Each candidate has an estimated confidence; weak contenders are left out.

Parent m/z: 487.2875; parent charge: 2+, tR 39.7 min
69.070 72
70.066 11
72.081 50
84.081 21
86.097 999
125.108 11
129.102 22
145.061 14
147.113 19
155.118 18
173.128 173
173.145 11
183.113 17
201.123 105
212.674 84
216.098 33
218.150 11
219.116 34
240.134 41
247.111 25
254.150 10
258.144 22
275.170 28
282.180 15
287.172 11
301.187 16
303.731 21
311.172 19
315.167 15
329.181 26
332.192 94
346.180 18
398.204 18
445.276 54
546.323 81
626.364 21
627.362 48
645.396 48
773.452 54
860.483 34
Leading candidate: ISGAVTIGGAK (99%)
Formula: C42H76N12O14; Share of listed intensity explained: 82%; Bonds covered: 10 of 10; Protein match: UDP-N-acetylglucosamine 1-carboxyvinyltransferase (murA, A0A3F3H0B8); Protein positions: 12-22; Species: Fructobacillus tropaeoli; Observed mass: 972.560 Da; Order taken from the database: none
Ions assigned: imm(L/I) 86.10, a2+ 173.13, b2+ 201.12, y4+ 332.19, y6+ 546.32, y5+ 445.28, y9+ 773.45, imm(V) 72.08, y7+ 645.40, b3-H2O+ 240.13, y10+ 860.48, int. SGA 216.10, y3+ 275.17, b4+ 329.18, b3+ 258.14, y1-H2O+ 129.10, imm(K-NH3) 84.08, b4-H2O+ 311.17, y1+ 147.11, b2-H2O+ 183.11, a4+ 301.19, y4-NH3+ 315.17, int. SG 145.06, y2+ 218.15

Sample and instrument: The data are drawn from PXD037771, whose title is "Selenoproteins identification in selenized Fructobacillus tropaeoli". Organism(s): Fructobacillus tropaeoli. The sample: strain: CRL 2034; material: cell-free extract; medium: MRSf; time: 24 h growth; extract: size-exclusion chromatography selenium peak fraction, trypsin digest. Proteins were subjected to digestion with trypsin. The instrument was Q Exactive HF, and the fragmentation method was HCD.